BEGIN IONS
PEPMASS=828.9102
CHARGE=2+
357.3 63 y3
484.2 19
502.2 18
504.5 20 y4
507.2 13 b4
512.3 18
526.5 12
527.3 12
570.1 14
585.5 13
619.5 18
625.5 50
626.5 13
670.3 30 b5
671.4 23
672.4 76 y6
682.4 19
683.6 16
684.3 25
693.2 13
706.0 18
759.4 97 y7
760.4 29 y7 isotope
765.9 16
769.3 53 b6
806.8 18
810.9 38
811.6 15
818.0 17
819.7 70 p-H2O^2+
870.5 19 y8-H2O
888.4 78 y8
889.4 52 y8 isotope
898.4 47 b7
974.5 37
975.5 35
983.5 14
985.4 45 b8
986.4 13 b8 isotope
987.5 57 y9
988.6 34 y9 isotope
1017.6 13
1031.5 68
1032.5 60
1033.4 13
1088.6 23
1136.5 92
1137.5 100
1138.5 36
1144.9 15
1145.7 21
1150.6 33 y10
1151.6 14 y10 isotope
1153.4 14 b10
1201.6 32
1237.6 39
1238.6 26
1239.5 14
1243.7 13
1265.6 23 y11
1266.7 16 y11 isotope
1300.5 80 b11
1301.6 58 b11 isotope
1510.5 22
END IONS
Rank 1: DYLDYVESPAFPLK
Estimated probability: 0.99
PTMs: none | Chemical formula: C79H113N15O24 | Monoisotopic mass: 1655.8083 Da | Backbone bonds with an ion: 8 of 13 | From protein: Serine hydroxymethyltransferase (KP509_03G092000, A0A8T2VDI4) | Residues: 476-489 | Taxon: Ceratopteris richardii | Precursor neutral mass: 1655.806 Da | Residues the ladder does not order: D1-L3, P9-A10, P12-K14

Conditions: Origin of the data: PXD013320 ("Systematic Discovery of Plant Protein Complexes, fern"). The sample was sourced from Ceratopteris richardii. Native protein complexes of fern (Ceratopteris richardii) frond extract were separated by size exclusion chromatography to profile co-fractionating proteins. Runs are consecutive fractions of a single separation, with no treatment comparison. Sample details: run type: fraction series; material: frond extract; extract: native extract, size exclusion chromatography. Enzyme used for proteolysis: trypsin. Recorded on Orbitrap Fusion. Low-resolution MS/MS; allow 0.5 m/z on fragment masses.